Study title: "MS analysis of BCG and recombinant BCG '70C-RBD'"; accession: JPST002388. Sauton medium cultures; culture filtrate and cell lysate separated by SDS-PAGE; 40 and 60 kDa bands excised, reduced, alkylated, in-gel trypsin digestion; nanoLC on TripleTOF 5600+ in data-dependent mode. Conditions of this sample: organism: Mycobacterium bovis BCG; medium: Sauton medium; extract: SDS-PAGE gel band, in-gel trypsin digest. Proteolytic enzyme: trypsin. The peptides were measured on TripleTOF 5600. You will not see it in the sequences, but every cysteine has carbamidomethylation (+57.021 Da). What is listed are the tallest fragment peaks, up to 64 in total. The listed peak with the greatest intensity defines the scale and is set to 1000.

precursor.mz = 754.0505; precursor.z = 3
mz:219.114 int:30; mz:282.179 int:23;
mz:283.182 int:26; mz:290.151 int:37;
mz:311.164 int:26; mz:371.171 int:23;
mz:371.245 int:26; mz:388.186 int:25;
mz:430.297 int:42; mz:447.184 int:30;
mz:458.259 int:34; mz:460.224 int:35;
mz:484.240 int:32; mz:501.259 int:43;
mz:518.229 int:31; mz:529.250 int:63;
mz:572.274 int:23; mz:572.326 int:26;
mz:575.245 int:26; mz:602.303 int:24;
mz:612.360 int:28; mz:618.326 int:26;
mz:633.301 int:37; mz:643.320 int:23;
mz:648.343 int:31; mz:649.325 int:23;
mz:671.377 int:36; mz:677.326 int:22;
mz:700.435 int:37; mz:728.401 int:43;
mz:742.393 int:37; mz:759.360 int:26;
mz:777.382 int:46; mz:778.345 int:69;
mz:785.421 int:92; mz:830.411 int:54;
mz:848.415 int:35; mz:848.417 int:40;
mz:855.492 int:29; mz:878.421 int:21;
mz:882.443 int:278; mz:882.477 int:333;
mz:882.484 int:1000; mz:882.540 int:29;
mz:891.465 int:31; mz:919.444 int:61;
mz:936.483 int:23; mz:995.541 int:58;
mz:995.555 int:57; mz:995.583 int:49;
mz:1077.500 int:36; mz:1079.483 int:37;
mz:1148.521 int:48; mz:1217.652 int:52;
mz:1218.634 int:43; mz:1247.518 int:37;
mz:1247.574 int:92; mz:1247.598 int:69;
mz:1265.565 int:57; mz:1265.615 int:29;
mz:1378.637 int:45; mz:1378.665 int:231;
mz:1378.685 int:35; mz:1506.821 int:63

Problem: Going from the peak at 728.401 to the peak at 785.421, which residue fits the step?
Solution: Difference 57.020, in line with glycine (G) (residue mass 57.021).

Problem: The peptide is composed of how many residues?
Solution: 22 residues in total.

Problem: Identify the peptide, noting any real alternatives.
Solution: TSAQLFEAACSVIPGGVNSPVR - very high

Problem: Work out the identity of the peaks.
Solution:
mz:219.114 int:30 n/a; mz:282.179 int:23 n/a;
mz:283.182 int:26 n/a; mz:290.151 int:37 n/a;
mz:311.164 int:26 n/a; mz:371.171 int:23 n/a;
mz:371.245 int:26 y(3); mz:388.186 int:25 b(4);
mz:430.297 int:42 n/a; mz:447.184 int:30 n/a;
mz:458.259 int:34 n/a; mz:460.224 int:35 internal CSVI;
mz:484.240 int:32 b(5)-NH3; mz:501.259 int:43 b(5);
mz:518.229 int:31 n/a; mz:529.250 int:63 n/a;
mz:572.274 int:23 n/a; mz:572.326 int:26 y(5);
mz:575.245 int:26 n/a; mz:602.303 int:24 n/a;
mz:612.360 int:28 n/a; mz:618.326 int:26 n/a;
mz:633.301 int:37 n/a; mz:643.320 int:23 n/a;
mz:648.343 int:31 b(6); mz:649.325 int:23 n/a;
mz:671.377 int:36 y(6); mz:677.326 int:22 n/a;
mz:700.435 int:37 n/a; mz:728.401 int:43 y(7);
mz:742.393 int:37 y(15) 2+; mz:759.360 int:26 b(7)-H2O;
mz:777.382 int:46 b(7); mz:778.345 int:69 n/a;
mz:785.421 int:92 y(8); mz:830.411 int:54 b(8)-H2O;
mz:848.415 int:35 b(8); mz:848.417 int:40 n/a;
mz:855.492 int:29 n/a; mz:878.421 int:21 n/a;
mz:882.443 int:278 n/a; mz:882.477 int:333 y(9);
mz:882.484 int:1000 n/a; mz:882.540 int:29 n/a;
mz:891.465 int:31 n/a; mz:919.444 int:61 b(9);
mz:936.483 int:23 n/a; mz:995.541 int:58 n/a;
mz:995.555 int:57 y(10); mz:995.583 int:49 n/a;
mz:1077.500 int:36 n/a; mz:1079.483 int:37 b(10);
mz:1148.521 int:48 b(11)-H2O; mz:1217.652 int:52 n/a;
mz:1218.634 int:43 n/a; mz:1247.518 int:37 n/a;
mz:1247.574 int:92 b(12)-H2O; mz:1247.598 int:69 n/a;
mz:1265.565 int:57 b(12); mz:1265.615 int:29 n/a;
mz:1378.637 int:45 n/a; mz:1378.665 int:231 b(13);
mz:1378.685 int:35 n/a; mz:1506.821 int:63 n/a

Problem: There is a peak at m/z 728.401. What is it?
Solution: m/z: 728.401 | Ion: y(7) | Description: the last 7 residues (GVNSPVR), charge 1+

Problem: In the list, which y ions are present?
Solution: y3, y5, y6, y7, y8, y9, y10 and y15.